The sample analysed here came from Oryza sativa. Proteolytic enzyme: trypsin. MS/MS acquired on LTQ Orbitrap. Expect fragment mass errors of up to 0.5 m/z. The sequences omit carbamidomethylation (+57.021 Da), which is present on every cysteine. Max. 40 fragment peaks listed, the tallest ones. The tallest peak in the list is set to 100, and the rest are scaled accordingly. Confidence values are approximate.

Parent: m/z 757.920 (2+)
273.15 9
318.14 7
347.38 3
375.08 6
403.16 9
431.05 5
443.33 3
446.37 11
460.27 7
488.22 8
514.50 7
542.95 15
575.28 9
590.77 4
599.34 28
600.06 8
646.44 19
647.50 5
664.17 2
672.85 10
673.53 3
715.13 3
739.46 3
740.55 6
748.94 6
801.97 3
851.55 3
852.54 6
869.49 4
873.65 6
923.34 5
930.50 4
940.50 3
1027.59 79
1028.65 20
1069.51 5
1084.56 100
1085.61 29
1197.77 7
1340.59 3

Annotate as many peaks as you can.
446.37 (y4); 575.28 (y5 +E); 646.44 (y6 +A); 873.65 (y8 +NL); 930.50 (y9 +G); 1027.59 (y10 +P); 514.50 (y10^2); 1084.56 (y11 +G); 542.95 (y11^2); 1197.77 (y12 +I); 599.34 (y12^2); 672.85 (y13^2 +F); 318.14 (b3 +LGF); 488.22 (b5 +IG); 869.49 (b9); 940.50 (b10 +A); 1069.51 (b11 +E); 1340.59 (b14 +SIA); 739.46 (b8-17); 851.55 (b9-18); 852.54 (b9-17); 403.16 (a4); 460.27 (a5); 748.94 (parent-18^2); 647.50 (y6+i); 1028.65 (y10+i); 1085.61 (y11+i)

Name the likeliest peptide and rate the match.
LGFIGPGNLAESIAR
Conf.: 0.99

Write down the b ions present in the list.
b3, b5, b9, b10, b11 and b14.

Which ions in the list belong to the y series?
y4, y5, y6, y8, y9, y10, y11, y12 and y13.

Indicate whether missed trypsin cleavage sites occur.
Missed cleavages: none.